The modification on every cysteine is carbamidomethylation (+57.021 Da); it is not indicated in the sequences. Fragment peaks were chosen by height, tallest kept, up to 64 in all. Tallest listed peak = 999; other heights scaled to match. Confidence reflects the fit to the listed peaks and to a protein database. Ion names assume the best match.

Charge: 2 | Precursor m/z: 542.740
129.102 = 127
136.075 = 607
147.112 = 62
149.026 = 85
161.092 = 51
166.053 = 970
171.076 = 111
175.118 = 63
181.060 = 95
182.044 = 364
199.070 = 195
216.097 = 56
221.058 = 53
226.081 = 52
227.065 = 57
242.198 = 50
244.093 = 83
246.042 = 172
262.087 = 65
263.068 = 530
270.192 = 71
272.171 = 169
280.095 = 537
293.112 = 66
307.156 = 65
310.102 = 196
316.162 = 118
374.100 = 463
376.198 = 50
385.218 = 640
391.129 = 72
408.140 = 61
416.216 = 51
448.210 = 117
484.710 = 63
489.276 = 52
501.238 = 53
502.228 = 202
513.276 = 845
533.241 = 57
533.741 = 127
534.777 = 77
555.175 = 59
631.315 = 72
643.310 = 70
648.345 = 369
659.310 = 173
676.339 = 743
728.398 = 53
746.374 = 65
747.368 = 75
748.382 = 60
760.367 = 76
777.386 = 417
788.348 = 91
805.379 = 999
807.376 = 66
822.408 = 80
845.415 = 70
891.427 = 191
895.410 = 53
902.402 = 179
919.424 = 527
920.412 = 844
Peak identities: {"136.075": "imm Y", "166.053": "y(1)", "216.097": "y(2)-CH4SO", "242.198": "a(2)", "244.093": "DQ internal", "262.087": "y(2)-H2O", "263.068": "y(2)-NH3", "270.192": "b(2)", "280.095": "y(2)", "293.112": "YE internal", "385.218": "b(3)", "391.129": "y(3)-H2O", "513.276": "b(4)", "555.175": "y(4)-NH3", "648.345": "a(5)", "659.310": "b(5)-NH3", "676.339": "b(5)", "777.386": "a(6)", "788.348": "b(6)-NH3", "805.379": "b(6)", "891.427": "a(7)", "902.402": "b(7)-NH3", "919.424": "b(7)"}
Hits:
* RIDQYENM[Oxidation]: near certain, 99%
Elemental formula: C44H69N13O17S; Calculated mass: 1083.4655 Da; Cleavages seen: 6 of 7; Protein match: Moesin/ezrin/radixin homolog 1 (erm-1, G5EGU8); Observed mass: 1083.465 Da; Order not shown by the fragments: R1-I2

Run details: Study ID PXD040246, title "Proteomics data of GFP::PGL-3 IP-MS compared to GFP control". Source species: Caenorhabditis elegans. Experimental condition: material: embryos; treatment: heat stress (26 °C); extract: GFP-Trap immunoprecipitation. Proteolytic enzyme: trypsin. Fragmentation by HCD; spectra measured on Orbitrap Exploris 480.